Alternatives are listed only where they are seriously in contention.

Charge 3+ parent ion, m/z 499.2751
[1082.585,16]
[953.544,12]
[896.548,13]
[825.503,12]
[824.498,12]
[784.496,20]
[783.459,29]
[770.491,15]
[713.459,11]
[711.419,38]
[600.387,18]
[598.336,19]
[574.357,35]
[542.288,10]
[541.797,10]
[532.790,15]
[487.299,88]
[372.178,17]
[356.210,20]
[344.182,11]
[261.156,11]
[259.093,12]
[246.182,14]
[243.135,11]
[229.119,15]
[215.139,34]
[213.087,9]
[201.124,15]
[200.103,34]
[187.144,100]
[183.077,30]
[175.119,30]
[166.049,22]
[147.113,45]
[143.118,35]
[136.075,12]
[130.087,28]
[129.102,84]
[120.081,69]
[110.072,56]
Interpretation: AQTLEELHSLQVK
Reliability: high, 99%
Chemical formula: C65H110N18O22; Monoisotopic mass: 1494.8042 Da; Mass error: -0.5 ppm; Explained intensity: 47%; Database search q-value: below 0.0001; Protein match: phosphoenolpyruvate carboxykinase (ATP) (A0A3Q7JCG7); Position in protein: 36-48; Protein's organism: Solanum lycopersicum
Annotation:
* 129.102 = y1-H2O
* 110.072 = immonium H
* 147.113 = y1
* 711.419 = y6
* 574.357 = y5
* 200.103 = b2
* 183.077 = b2-NH3
* 130.087 = y1-NH3
* 356.210 = y6^2
* 598.336 = y10^2
* 372.178 = internal-LEE
* 1082.585 = y9
* 532.790 = y9-H2O^2
* 246.182 = y2
* 825.503 = y7+i
* 824.498 = y7
* 953.544 = y8
* 344.182 = internal-TLE
* 541.797 = y9^2

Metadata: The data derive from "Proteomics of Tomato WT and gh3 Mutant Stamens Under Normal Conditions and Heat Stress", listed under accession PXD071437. The sample material stems from Solanum lycopersicum. Enzyme used for proteolysis: trypsin. MS/MS acquired on Q Exactive.